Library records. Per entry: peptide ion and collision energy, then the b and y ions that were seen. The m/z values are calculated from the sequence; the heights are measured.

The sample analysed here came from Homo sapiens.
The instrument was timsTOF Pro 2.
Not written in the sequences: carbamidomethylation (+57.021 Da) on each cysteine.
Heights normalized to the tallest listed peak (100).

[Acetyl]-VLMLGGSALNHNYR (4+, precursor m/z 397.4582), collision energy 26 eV
x=338.182, int=17, assignment=y2
x=352.167, int=69, assignment=y5²⁺
x=444.228, int=100, assignment=y7²⁺
x=601.307, int=64, assignment=y11²⁺
x=887.448, int=94, assignment=y7
x=974.480, int=38, assignment=y8

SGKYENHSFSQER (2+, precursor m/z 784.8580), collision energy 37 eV
x=436.219, int=48, assignment=b4
x=519.252, int=37, assignment=y4
x=565.262, int=82, assignment=b5
x=666.321, int=36, assignment=y5
x=679.305, int=37, assignment=b6
x=753.353, int=29, assignment=y6
x=890.411, int=75, assignment=y7
x=1004.454, int=33, assignment=y8
x=1133.497, int=88, assignment=y9
x=1394.597, int=100, assignment=b12

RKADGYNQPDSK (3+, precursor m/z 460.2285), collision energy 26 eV
x=234.145, int=66, assignment=y2
x=346.180, int=30, assignment=b6²⁺
x=349.172, int=21, assignment=y3
x=356.240, int=45, assignment=b3
x=446.225, int=100, assignment=y4
x=471.267, int=44, assignment=b4
x=528.289, int=69, assignment=b5
x=573.270, int=69, assignment=b10²⁺
x=574.283, int=48, assignment=y5
x=688.326, int=42, assignment=y6
x=691.352, int=9, assignment=b6
x=805.395, int=24, assignment=b7
x=851.389, int=11, assignment=y7
x=908.411, int=23, assignment=y8
x=933.454, int=53, assignment=b8

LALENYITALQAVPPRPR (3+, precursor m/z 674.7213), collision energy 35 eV
x=272.172, int=43, assignment=y2
x=298.213, int=32, assignment=b3
x=361.227, int=62, assignment=y6²⁺
x=427.255, int=46, assignment=b4
x=460.775, int=41, assignment=y8²⁺
x=517.317, int=20, assignment=y9²⁺
x=525.326, int=9, assignment=y4
x=541.298, int=85, assignment=b5
x=552.835, int=24, assignment=y10²⁺
x=603.359, int=18, assignment=y11²⁺
x=622.378, int=76, assignment=y5
x=659.901, int=100, assignment=y12²⁺
x=721.447, int=22, assignment=y6
x=741.433, int=32, assignment=y13²⁺
x=792.484, int=8, assignment=y7
x=798.454, int=88, assignment=y14²⁺
x=862.976, int=58, assignment=y15²⁺
x=919.518, int=92, assignment=y16²⁺
x=920.542, int=29, assignment=y8
x=955.036, int=42, assignment=y17²⁺
x=1102.614, int=12, assignment=b10
x=1104.664, int=18, assignment=y10

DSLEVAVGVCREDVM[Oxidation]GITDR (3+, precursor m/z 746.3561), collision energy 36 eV
x=290.146, int=43, assignment=y2
x=461.719, int=100, assignment=y8²⁺
x=526.240, int=60, assignment=y9²⁺
x=593.798, int=54, assignment=b11²⁺
x=714.367, int=61, assignment=b7
x=715.833, int=65, assignment=b13²⁺
x=807.403, int=10, assignment=y7
x=922.430, int=32, assignment=y8
x=923.937, int=56, assignment=b17²⁺
x=1051.472, int=16, assignment=y9
x=1315.631, int=50, assignment=b12

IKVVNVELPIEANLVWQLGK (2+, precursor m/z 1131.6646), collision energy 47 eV
x=317.218, int=72, assignment=y3
x=445.277, int=51, assignment=y4
x=653.434, int=23, assignment=b6
x=730.425, int=23, assignment=y6
x=895.561, int=100, assignment=b8
x=1367.768, int=56, assignment=y12
x=1480.852, int=95, assignment=y13
x=1532.905, int=100, assignment=b14

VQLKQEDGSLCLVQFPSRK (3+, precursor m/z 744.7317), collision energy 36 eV
x=228.134, int=23, assignment=b2
x=244.153, int=41, assignment=y4²⁺
x=303.214, int=47, assignment=y2
x=341.218, int=47, assignment=b3
x=390.246, int=22, assignment=y3
x=431.251, int=46, assignment=y7²⁺
x=449.735, int=44, assignment=b8²⁺
x=469.313, int=12, assignment=b4
x=487.299, int=87, assignment=y4
x=487.793, int=33, assignment=y8²⁺
x=493.251, int=87, assignment=b9²⁺
x=549.793, int=21, assignment=b10²⁺
x=567.808, int=64, assignment=y9²⁺
x=597.372, int=44, assignment=b5
x=624.350, int=19, assignment=y10²⁺
x=629.808, int=71, assignment=b11²⁺
x=634.367, int=53, assignment=y5
x=667.866, int=45, assignment=y11²⁺
x=686.350, int=37, assignment=b12²⁺
x=696.377, int=68, assignment=y12²⁺
x=726.414, int=33, assignment=b6
x=735.885, int=21, assignment=b13²⁺
x=762.426, int=100, assignment=y6
x=799.914, int=17, assignment=b14²⁺
x=818.412, int=35, assignment=y14²⁺
x=841.441, int=9, assignment=b7
x=861.494, int=83, assignment=y7
x=873.448, int=89, assignment=b15²⁺
x=882.441, int=59, assignment=y15²⁺
x=898.463, int=21, assignment=b8
x=946.488, int=54, assignment=y16²⁺
x=974.578, int=32, assignment=y8
x=985.495, int=20, assignment=b9
x=1003.030, int=47, assignment=y17²⁺
x=1043.541, int=32, assignment=b18²⁺
x=1067.060, int=11, assignment=y18²⁺
x=1098.579, int=44, assignment=b10
x=1134.609, int=11, assignment=y9
x=1247.693, int=9, assignment=y10
x=1258.610, int=21, assignment=b11
x=1334.725, int=11, assignment=y11
x=1371.694, int=56, assignment=b12
x=1470.762, int=25, assignment=b13
x=1506.773, int=38, assignment=y13
x=1635.816, int=9, assignment=y14